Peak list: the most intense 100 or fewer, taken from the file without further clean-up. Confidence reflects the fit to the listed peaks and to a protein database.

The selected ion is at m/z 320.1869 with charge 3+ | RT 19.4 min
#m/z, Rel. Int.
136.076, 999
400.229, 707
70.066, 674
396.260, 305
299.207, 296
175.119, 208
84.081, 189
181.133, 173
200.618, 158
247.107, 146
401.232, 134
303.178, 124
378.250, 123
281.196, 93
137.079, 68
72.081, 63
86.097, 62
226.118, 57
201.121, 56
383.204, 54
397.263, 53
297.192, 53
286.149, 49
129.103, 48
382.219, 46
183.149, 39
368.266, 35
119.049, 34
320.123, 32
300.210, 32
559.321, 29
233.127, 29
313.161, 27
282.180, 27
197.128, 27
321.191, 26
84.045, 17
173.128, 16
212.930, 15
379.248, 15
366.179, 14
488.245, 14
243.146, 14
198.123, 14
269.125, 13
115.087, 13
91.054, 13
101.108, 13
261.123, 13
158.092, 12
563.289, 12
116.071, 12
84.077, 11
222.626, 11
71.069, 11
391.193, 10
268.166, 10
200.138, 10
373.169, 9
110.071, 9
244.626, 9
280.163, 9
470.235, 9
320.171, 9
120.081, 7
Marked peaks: imm(Y) at 136.076, y3+ at 400.229, imm(P) at 70.066, b4+ at 396.260, b3+ at 299.207, y1+ at 175.119, imm(K-NH3) at 84.081, y3++ at 200.618, y3+ iso1 at 401.232, y2+ at 303.178, b4-H2O+ at 378.250, b3-H2O+ at 281.196, imm(Y) iso1 at 137.079, imm(V) at 72.081, internal PQ at 226.118, y3++ iso1 at 201.121, y3-NH3+ at 383.204, b4+ iso1 at 397.263, y2-NH3+ at 286.149, y3-H2O+ at 382.219, a4+ at 368.266, b3+ iso1 at 300.210, b5+ at 559.321, internal PY-CO at 233.127, b3-NH3+ at 282.180, internal VP at 197.128, imm(Q-NH3) at 84.045, internal PQ-CO at 198.123, a1+ at 101.108, internal PY at 261.123, y1-NH3+ at 158.092, y4+ at 563.289, imm(P) iso1 at 71.069, internal AVP at 268.166, b2+ at 200.138, b5++ at 280.163
Rank 1: KAVPYPQR
Match confidence: near certain, 99%
Chemical formula: C44H71N13O11
Intensity explained: 85%
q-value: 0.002
Observed mass: 957.539 Da
Order taken from the database: K1-A2

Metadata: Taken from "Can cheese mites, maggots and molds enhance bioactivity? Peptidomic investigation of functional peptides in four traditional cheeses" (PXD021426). The study covers Bos taurus and Ovis aries. Cheese shaken and sonicated in water at 40 °C, centrifuged, Folch extraction and C18 SPE, filtered; nanoLC on Magic C18 column, 60-min gradient, Q Exactive Plus data-dependent HCD MS/MS. Experimental condition: material: cheese; extract: water extract, Folch upper phase, C18 SPE peptides. The digestion used trypsin.